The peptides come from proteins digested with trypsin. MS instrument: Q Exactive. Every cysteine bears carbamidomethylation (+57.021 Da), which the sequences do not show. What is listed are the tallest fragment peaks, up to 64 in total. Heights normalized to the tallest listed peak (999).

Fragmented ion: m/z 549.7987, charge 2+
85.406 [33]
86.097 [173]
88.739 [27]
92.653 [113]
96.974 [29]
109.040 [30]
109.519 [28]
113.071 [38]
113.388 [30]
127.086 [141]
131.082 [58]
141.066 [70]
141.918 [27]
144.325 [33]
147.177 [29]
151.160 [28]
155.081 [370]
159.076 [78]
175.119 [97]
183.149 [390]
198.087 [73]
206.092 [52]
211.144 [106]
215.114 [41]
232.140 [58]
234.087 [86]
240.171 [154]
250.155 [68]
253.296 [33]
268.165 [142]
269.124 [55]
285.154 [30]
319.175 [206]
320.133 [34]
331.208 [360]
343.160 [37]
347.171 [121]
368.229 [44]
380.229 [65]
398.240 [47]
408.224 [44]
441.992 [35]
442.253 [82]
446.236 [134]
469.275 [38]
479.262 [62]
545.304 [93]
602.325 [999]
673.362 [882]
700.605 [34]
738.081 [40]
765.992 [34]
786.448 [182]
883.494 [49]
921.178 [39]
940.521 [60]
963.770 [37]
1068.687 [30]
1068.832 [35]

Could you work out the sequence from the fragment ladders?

Precursor m/z = 549.7987, charge = 2+, neutral mass = 1097.583 Da.

From a start of water plus a proton (19.018), the y ions read from the C-terminal end:
y1 175.119: +156.101 = R
y2 232.140: +57.021 = G
y3 331.208: +99.068 = V
y4 446.236: +115.028 = D
y5 545.304: +99.068 = V
y6 602.325: +57.021 = G
y7 673.362: +71.037 = A
y8 786.448: +113.086 = L/I
y9 883.494: +97.046 = P
y10 940.521: +57.027 = G
Difference between MH+ and the last y ion: 158.07 = maybe A + S, or G + T; order not shown

From these steps alone: [158.07 Da]GPLAGVDVGR. Mass does not tell L from I, so L stands for either.

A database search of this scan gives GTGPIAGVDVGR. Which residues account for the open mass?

GT accounts for the 158.07 gap (calc. 158.069).
Calculated mass 1097.583 Da; observed 1097.583 Da.

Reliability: high, 99%
Peak labels:
y1	175.12
y2	232.14
y3	331.21
y4	446.24
y5	545.30
y6	602.33
y7	673.36
y8	786.45
y9	883.49
y9++	442.25
y10	940.52
b2	159.08
y2-NH3	215.11
b2-H2O	141.07
b3-H2O	198.09
b5-H2O	408.22
b6-H2O	479.26
a2	131.08
int(GP-CO)	127.09
int(GP)	155.08
int(PI-CO)	183.15
int(PI)	211.14
int(GPI)	268.17
int(AGVD)	343.16
imm. L/I	86.10